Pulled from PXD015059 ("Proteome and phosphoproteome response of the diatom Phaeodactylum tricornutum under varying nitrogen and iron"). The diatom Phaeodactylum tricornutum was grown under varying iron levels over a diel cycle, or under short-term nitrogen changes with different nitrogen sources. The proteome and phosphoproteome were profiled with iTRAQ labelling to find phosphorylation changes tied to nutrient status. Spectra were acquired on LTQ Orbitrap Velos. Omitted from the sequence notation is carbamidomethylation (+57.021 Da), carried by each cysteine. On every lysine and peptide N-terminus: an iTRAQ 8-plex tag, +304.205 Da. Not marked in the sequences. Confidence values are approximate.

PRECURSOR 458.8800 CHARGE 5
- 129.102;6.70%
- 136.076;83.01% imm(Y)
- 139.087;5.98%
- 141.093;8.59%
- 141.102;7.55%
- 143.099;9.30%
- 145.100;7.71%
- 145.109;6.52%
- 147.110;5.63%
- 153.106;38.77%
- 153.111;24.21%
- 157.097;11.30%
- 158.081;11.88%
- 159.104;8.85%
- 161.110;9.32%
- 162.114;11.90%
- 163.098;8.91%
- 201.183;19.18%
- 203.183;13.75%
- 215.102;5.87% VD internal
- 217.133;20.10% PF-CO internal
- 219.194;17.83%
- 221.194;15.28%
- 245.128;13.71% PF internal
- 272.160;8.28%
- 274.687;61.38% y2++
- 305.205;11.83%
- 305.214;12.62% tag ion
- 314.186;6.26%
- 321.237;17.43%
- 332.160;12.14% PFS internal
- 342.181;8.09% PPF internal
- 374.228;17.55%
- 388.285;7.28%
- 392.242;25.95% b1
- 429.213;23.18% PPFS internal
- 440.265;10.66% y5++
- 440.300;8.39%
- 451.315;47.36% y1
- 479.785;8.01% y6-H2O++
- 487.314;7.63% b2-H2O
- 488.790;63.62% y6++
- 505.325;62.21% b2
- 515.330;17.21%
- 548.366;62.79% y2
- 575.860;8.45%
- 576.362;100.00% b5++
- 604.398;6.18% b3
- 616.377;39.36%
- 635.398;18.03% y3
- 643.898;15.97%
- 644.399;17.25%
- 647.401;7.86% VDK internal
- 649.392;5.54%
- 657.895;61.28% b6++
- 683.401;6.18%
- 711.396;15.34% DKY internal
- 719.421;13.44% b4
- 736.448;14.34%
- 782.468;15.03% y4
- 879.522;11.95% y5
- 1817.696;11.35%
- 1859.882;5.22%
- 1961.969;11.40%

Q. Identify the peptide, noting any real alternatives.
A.
* SLVDKYPPFSPK, probability 0.99

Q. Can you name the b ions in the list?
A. b1, b2, b3, b4, b5 and b6.

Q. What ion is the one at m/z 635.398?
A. The identity of the m/z 635.398 peak is y3: the last 3 residues (SPK), charge 1+.

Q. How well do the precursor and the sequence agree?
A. Calculated m/z 458.8773 implies an error of +5.9 ppm.